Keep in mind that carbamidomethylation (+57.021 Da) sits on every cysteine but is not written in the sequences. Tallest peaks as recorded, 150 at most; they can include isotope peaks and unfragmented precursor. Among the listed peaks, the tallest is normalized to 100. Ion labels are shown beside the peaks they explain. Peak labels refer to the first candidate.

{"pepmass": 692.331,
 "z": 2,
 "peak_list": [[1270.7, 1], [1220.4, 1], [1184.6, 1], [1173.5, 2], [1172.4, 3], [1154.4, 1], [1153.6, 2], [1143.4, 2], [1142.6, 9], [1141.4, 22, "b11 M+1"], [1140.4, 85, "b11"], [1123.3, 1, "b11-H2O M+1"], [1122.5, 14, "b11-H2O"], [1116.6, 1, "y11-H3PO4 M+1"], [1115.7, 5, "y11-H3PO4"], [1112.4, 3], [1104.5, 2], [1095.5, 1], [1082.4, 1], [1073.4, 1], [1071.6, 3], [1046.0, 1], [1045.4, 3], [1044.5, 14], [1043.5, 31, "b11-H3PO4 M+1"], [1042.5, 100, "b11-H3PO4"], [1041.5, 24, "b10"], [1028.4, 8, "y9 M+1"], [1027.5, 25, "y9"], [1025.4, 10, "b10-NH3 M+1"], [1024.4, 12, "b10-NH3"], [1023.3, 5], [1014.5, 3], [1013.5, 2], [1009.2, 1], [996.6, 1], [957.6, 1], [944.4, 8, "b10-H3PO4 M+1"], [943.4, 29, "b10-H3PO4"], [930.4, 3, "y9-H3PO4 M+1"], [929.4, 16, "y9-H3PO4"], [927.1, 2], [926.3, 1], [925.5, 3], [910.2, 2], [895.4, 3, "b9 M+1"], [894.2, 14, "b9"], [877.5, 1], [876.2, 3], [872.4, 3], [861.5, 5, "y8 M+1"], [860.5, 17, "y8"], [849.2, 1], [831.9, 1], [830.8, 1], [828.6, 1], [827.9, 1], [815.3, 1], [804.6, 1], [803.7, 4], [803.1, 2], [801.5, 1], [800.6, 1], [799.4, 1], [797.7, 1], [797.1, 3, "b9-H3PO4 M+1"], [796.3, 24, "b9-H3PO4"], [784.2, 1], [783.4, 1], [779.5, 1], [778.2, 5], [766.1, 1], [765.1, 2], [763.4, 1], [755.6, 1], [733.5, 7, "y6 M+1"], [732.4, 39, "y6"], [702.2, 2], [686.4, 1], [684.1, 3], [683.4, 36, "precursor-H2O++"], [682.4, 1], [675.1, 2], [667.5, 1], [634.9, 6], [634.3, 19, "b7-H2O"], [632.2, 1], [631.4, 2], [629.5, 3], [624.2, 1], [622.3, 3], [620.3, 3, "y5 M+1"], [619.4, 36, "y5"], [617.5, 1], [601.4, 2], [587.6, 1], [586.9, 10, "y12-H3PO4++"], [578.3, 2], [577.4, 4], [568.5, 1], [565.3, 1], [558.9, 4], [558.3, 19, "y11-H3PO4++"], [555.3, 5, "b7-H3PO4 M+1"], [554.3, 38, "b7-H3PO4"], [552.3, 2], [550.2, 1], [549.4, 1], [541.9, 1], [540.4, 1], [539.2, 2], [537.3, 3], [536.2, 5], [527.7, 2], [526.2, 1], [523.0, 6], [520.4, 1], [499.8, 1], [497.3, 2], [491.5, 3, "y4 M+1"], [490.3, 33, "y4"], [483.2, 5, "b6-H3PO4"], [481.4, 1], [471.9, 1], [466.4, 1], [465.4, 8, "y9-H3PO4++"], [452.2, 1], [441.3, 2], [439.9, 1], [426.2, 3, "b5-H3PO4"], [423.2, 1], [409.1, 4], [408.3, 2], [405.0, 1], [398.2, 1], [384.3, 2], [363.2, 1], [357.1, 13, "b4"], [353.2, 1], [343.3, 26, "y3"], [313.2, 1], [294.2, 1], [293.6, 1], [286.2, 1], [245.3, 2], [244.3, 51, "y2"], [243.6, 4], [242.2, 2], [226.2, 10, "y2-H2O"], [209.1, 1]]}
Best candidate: LGADS(+79.97)GALEFVPK
Est. probability: 0.99
Alternative assignments: none close
Chemical formula: C59H95N14O22P
Explained intensity: 79%
Cleavages seen: 7 of 12
Stretches of unproven order: L1-D4, G6-A7, P12-K13

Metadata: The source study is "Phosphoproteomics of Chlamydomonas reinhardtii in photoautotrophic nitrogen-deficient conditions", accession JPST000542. Conditions of this sample: organism: Chlamydomonas reinhardtii; material: cells; genotype: wild type; medium: photoautotrophic, nitrogen-deficient, air with 5% CO2. Proteins were proteolysed with trypsin. Instrument | LTQ Orbitrap. Fragment masses are of low resolution, good to about 0.5 m/z.